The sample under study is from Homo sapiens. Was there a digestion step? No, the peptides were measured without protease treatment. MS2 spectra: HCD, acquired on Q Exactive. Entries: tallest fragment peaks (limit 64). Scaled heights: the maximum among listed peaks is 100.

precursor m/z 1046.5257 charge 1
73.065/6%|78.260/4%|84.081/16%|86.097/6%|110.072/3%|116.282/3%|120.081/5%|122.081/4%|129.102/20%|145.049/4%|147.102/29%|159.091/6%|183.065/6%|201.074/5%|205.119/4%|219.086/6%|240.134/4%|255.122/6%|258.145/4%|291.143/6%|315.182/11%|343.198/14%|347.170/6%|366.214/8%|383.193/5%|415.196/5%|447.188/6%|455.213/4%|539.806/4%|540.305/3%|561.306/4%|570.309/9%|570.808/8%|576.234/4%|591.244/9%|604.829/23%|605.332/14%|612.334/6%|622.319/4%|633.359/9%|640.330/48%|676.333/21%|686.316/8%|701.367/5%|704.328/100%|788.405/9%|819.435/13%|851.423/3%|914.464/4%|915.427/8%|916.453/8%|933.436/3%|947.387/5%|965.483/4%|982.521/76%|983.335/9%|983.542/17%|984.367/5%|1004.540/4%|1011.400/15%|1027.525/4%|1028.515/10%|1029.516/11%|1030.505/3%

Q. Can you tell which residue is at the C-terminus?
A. Leucine or isoleucine, written L/I.

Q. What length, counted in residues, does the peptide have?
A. 9 residues in total.

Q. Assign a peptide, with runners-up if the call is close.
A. KEGM(+15.99)EIPNL
Match confidence: 90%
Lower-ranked matches: none found

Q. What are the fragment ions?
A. 343.198 -> y3, 258.145 -> b2, 591.244 -> b5, 704.328 -> b6, 915.427 -> b8, 640.330 -> b6-CH4SO, 686.316 -> b6-H2O, 851.423 -> b8-CH4SO, 676.333 -> a6, 982.521 -> p-CH4SO, 1028.515 -> p-H2O, 447.188 -> GM(+15.99)EI internal, 84.081 -> imm K-NH3, 86.097 -> imm L/I, 1029.516 -> p-H2O 13C